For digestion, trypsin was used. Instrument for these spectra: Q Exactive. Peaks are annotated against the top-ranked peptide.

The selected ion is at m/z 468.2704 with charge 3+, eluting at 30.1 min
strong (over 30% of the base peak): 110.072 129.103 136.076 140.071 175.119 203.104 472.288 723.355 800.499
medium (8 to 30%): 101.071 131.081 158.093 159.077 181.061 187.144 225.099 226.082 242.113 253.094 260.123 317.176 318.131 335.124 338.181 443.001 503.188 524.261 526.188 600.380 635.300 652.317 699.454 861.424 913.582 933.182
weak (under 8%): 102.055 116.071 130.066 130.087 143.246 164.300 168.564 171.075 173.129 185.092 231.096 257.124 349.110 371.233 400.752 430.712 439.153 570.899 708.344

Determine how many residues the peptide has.
13 amino acid residues.

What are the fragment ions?
102.055 immonium E, 158.093 y1-17, 175.119 y1, 203.104 a2, 231.096 b2, 242.113 internal SAT-18, 260.123 internal SAT, 318.131 b3, 400.752 y7^2, 472.288 y4, 600.380 y5, 699.454 y6, 800.499 y7, 913.582 y8

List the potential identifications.
TESATLTVKPVTR
Assignment confidence: 0.99

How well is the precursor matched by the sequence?
Compared with the calculated m/z (468.2682), the error amounts to +4.7 ppm.

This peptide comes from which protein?
FecR protein domain-containing protein (HMPREF9195_02280, A0AA87TE38, Treponema medium), residues 70 to 82.